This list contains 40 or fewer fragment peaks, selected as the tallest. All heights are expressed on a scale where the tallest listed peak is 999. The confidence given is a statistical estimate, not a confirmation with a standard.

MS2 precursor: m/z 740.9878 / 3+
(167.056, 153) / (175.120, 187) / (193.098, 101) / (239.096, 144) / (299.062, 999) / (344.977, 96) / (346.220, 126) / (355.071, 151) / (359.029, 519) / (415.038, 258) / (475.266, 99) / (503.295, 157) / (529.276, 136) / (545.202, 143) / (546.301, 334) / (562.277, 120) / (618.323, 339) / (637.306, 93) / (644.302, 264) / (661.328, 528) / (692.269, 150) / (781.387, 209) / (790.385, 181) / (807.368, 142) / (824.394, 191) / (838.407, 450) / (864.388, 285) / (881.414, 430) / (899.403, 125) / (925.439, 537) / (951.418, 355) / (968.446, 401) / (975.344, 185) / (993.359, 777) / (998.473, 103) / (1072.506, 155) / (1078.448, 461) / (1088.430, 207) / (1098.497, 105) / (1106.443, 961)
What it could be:
1) EDYHFEDGLFSGYDAEK[+43.0058]R: 0.90
Mods: carbamylation on K17
Chemical formula: C98H133N25O35
Intensity explained: 57%
Backbone bonds with an ion: 12 of 17
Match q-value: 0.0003
Order not fixed by the main ion series: E1-H4, E6-G8
Assignments: y1 = 175.12; y2 = 346.22; y3 = 475.27; y4 = 546.30; y5 = 661.33; y6 = 824.39; y7 = 881.41; y8 = 968.45; b4 = 545.20; b5 = 692.27; b8 = 993.36; b9 = 1106.44; y4-NH3 = 529.28; y5-NH3 = 644.30; y6-NH3 = 807.37; y7-NH3 = 864.39; y8-NH3 = 951.42; y9-NH3 = 1098.50; b8-H2O = 975.34; b9-H2O = 1088.43; a9 = 1078.45

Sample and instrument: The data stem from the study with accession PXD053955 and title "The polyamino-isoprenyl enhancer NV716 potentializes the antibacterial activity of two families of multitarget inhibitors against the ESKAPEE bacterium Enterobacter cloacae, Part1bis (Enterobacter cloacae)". This one is from Enterobacter cloacae. The sample: strain: ATCC 23355; material: cell lysate; extract: streptavidin enrichment of click-labelled proteins. Protease: trypsin. The peptides were measured on Q Exactive Plus. Charge deconvolution was applied to those fragments whose charge was readable.